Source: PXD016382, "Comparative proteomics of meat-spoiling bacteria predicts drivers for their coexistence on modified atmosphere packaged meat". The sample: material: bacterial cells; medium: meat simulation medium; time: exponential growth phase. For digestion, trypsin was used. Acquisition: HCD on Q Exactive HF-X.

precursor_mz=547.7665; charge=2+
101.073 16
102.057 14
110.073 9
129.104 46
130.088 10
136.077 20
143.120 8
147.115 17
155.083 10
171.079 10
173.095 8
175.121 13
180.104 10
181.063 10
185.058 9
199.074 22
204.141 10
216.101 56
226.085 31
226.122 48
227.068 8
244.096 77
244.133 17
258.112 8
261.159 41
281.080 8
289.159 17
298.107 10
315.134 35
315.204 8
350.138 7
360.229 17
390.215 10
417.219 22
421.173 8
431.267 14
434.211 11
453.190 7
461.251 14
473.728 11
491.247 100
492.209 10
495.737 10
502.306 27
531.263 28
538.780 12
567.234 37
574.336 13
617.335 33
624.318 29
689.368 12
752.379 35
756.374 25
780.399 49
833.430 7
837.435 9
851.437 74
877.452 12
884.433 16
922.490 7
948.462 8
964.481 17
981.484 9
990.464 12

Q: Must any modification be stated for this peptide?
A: No.

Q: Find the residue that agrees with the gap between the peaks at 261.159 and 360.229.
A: Gap of 99.070 observed, consistent with residue mass 99.068 for valine (V).

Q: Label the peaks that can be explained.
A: 102.057 [immonium E] | 129.104 [y1-H2O] | 130.088 [y1-NH3] | 136.077 [immonium Y] | 147.115 [y1] | 216.101 [a2] | 226.085 [b2-H2O] | 227.068 [b2-NH3] | 244.096 [b2] | 244.133 [y2-NH3] | 258.112 [internal-DAA] | 261.159 [y2] | 298.107 [b3-NH3] | 315.134 [b3] | 350.138 [internal-AYD] | 360.229 [y3] | 417.219 [y8-H2O^2] | 431.267 [y4] | 502.306 [y5] | 617.335 [y6] | 780.399 [y7] | 833.430 [y8-H2O] | 851.437 [y8]

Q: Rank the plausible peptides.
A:
1. NEAYDAAVNK [high, 99%]
Likely also present: ATAVQYAGTGR/2 at m/z 547.79, with 173.095 [b2] | 175.121 [y1] | 390.215 [y4] | 461.251 [y5] | 624.318 [y6] | 752.379 [y7] | 922.490 [y9]